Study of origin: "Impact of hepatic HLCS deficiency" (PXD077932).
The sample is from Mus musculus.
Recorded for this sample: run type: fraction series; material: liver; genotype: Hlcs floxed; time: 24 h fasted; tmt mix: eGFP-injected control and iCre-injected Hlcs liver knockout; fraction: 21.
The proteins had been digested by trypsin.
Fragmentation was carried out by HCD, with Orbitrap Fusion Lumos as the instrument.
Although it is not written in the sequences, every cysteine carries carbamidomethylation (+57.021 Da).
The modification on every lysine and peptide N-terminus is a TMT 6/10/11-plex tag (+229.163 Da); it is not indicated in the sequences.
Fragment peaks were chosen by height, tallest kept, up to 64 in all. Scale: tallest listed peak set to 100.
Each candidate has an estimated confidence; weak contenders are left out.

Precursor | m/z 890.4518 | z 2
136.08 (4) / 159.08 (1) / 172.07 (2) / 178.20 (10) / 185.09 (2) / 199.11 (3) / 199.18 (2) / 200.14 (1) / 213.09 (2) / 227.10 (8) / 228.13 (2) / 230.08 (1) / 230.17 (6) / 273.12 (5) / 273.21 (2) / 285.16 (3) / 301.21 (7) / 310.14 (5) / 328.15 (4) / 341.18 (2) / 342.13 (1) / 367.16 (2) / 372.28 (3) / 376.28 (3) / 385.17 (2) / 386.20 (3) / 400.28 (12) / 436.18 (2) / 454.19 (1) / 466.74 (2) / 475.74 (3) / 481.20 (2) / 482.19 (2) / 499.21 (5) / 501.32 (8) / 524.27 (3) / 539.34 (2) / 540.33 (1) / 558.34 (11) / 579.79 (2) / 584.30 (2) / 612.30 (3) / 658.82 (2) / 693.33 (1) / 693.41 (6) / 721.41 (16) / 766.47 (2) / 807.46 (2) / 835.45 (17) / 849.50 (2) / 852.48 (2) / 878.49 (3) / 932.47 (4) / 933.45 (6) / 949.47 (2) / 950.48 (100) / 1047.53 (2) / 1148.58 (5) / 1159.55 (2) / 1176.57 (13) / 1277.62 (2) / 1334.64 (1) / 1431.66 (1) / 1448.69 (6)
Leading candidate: AVTGYNDPETGNIIS [very strong]
Modified residues: only the fixed ones; Molecular formula: C74[13C]4H123N18[15N]O28; Precursor error: +0.1 ppm; Explained intensity: 85%; Cleavages seen: 12 of 14; From protein: Desmoplakin (Dsp, E9Q557); Position in protein: 2347-2361; Taxon: Mus musculus; Observed mass: 1778.889 Da; Specificity: one end was not made by the enzyme; Residues the ladder does not order: I13-S15
Matched peaks: 136.08 (immonium Y), 159.08 (internal-TG), 172.07 (internal-GN), 185.09 (internal-DP-28), 199.11 (internal-PE-28), 200.14 (internal-NI-28), 213.09 (internal-DP), 227.10 (internal-PE), 228.13 (internal-NI), 230.08 (internal-ND), 230.17 (whole tag), 273.12 (internal-TGN), 273.21 (a1), 285.16 (internal-GNI), 301.21 (b1), 310.14 (internal-PET-18), 328.15 (internal-PET), 342.13 (internal-DPE), 372.28 (a2), 385.17 (internal-PETG), 386.20 (internal-TGNI), 400.28 (b2), 436.18 (internal-TGYN), 499.21 (internal-PETGN), 501.32 (b3), 540.33 (b4-18), 558.34 (b4), 612.30 (internal-PETGNI), 693.41 (a5), 721.41 (b5), 807.46 (a6), 835.45 (b6), 932.47 (b7-18), 933.45 (b7-17), 950.48 (b7), 1047.53 (b8), 1148.58 (a9), 1159.55 (b9-17), 1176.57 (b9), 1277.62 (b10), 1334.64 (b11), 1431.66 (b12-17), 1448.69 (b12)